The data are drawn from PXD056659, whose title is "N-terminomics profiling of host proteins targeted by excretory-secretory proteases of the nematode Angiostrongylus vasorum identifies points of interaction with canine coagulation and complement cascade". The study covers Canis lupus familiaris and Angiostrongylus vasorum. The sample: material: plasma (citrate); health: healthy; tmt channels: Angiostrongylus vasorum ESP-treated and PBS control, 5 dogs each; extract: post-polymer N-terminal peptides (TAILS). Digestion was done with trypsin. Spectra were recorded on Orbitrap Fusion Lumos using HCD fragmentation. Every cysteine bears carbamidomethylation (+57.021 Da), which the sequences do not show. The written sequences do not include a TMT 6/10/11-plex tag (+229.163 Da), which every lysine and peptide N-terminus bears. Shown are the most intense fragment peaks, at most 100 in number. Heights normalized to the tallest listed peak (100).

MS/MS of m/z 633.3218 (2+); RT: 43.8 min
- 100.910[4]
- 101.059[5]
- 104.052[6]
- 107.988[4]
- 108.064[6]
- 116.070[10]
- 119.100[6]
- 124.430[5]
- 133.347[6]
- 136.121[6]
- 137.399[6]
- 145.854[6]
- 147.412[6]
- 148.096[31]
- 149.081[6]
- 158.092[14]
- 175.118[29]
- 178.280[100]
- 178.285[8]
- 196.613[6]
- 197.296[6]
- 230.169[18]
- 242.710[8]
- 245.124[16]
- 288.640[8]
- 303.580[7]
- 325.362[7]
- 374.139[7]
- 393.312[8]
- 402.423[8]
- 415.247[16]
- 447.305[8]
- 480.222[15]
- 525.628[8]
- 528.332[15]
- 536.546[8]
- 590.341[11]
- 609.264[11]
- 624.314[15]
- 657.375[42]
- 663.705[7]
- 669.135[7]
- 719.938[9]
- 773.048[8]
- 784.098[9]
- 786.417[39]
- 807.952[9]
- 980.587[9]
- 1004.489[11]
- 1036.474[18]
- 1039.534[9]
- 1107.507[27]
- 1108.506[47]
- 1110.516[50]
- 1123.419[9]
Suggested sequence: GQLEEMSSR, near certain, 99%
Elemental formula: C48[13C]4H89N14[15N]O19S; Calculated monoisotopic mass: 1264.6284 Da; Explained intensity: 32%; Order not shown by the fragments: G1-Q2, M6-S7
Assigned peaks: 657.38 -> b4; 786.42 -> b5; 175.12 -> y1; 230.17 -> tag ion; 415.25 -> b2; 245.12 -> y2-NH3; 624.31 -> precursor-H2O++; 480.22 -> y4; 528.33 -> b3; 158.09 -> y1-NH3; 609.26 -> y5; 1004.49 -> b7; 104.05 -> imm(M)